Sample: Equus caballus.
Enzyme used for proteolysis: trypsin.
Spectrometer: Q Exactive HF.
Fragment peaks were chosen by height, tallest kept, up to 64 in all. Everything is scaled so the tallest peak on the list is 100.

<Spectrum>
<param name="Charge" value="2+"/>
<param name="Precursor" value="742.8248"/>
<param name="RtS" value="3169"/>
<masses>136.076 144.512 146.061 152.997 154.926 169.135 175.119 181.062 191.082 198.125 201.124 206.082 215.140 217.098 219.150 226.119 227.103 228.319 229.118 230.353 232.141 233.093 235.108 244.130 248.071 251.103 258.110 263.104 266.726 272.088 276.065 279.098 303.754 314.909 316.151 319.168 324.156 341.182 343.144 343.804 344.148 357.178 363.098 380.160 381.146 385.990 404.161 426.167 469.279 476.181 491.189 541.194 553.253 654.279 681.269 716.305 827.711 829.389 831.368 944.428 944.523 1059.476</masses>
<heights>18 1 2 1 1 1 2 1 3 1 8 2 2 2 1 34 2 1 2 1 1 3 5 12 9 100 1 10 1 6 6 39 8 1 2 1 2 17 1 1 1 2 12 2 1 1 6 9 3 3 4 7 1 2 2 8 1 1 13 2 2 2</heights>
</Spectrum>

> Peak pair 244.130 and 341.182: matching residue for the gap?
Gap 97.052: proline (P), residue mass 97.053.

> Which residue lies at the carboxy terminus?
Proline, symbol P.

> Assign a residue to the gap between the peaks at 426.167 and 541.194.
They sit 115.027 apart, and that matches aspartate (D) (residue mass 115.027).

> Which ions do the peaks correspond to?
244.130 (y2 +QP), 341.182 (y3 +P), 469.279 (y4 +K), 831.368 (y7 +SC[Carbamidomethyl]D), 1059.476 (y9 +DI), 279.098 (b2 +DY), 426.167 (b3 +F), 541.194 (b4 +D), 654.279 (b5 +I), 226.119 (y2-H2O), 227.103 (y2-NH3), 324.156 (y3-NH3), 251.103 (a2), 201.124 (int IS), 229.118 (int DI), 235.108 (int FD-CO), 248.071 (int SC[Carbamidomethyl]), 263.104 (int FD), 276.065 (int C[Carbamidomethyl]D), 316.151 (int DIS), 363.098 (int SC[Carbamidomethyl]D), 404.161 (int C[Carbamidomethyl]DK), 476.181 (int DISC[Carbamidomethyl]), 136.076 (imm. Y)

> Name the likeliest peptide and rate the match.
1. DYFDISC[Carbamidomethyl]DKPQP (firm, 99%)

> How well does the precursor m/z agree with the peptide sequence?
With a calculated m/z of 742.8217, the error comes to +4.1 ppm.

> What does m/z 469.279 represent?
Peak at m/z 469.279, assigned y4: the last 4 residues (KPQP), charge 1+.